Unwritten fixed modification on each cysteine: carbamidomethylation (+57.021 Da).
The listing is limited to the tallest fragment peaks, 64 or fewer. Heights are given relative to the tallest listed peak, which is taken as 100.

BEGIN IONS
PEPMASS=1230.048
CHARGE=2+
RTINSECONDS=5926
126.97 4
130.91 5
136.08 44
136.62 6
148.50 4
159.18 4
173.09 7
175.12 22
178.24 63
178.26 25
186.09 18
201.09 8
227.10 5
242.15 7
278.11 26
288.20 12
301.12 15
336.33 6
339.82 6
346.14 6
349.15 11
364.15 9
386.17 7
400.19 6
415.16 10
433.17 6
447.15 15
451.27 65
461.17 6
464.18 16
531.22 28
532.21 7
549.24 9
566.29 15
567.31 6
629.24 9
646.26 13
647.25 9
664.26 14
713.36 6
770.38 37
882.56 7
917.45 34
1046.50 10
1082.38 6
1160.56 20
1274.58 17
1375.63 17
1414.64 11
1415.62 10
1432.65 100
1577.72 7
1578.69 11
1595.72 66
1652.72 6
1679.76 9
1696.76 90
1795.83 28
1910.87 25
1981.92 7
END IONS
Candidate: EAYNADVTYGTNNEFGFDYLR
Match confidence: 99%
Next best: nothing close
Modifications: none; Chemical formula: C110H151N27O38; Share of listed intensity explained: 80%; Bond coverage: 19 of 20; Measured neutral mass: 2458.081 Da
Fragment assignments: 136.08 [Imm-Y]; 173.09 [a(2)+]; 175.12 [y(1)+]; 186.09 [int(NA)]; 201.09 [b(2)+]; 278.11 [int(YN)]; 288.20 [y(2)+]; 301.12 [int(NAD)]; 346.14 [b(3)-H2O+]; 349.15 [int(AYN)]; 364.15 [b(3)+]; 400.19 [int(NADV)]; 451.27 [y(3)+]; 461.17 [b(4)-NH3+]; 464.18 [int(YNAD)]; 531.22 [b(5)-H2O+]; 532.21 [b(5)-NH3+]; 549.24 [b(5)+]; 566.29 [y(4)+]; 646.26 [b(6)-H2O+]; 664.26 [b(6)+]; 713.36 [y(5)+]; 770.38 [y(6)+]; 917.45 [y(7)+]; 1046.50 [y(8)+]; 1160.56 [y(9)+]; 1274.58 [y(10)+]; 1375.63 [y(11)+]; 1414.64 [y(12)-H2O+]; 1415.62 [y(12)-NH3+]; 1432.65 [y(12)+]; 1577.72 [y(13)-H2O+]; 1578.69 [y(13)-NH3+]; 1595.72 [y(13)+]; 1679.76 [y(14)-NH3+]; 1696.76 [y(14)+]; 1795.83 [y(15)+]; 1910.87 [y(16)+]; 1981.92 [y(17)+]

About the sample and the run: The origin of the sample is Moorella thermoacetica ATCC 39073. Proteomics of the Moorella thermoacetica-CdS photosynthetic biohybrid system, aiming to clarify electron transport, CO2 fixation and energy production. Experimental condition: strain: ATCC 39073. Enzyme used for proteolysis: trypsin. Spectra were recorded on Orbitrap Fusion Lumos using HCD fragmentation.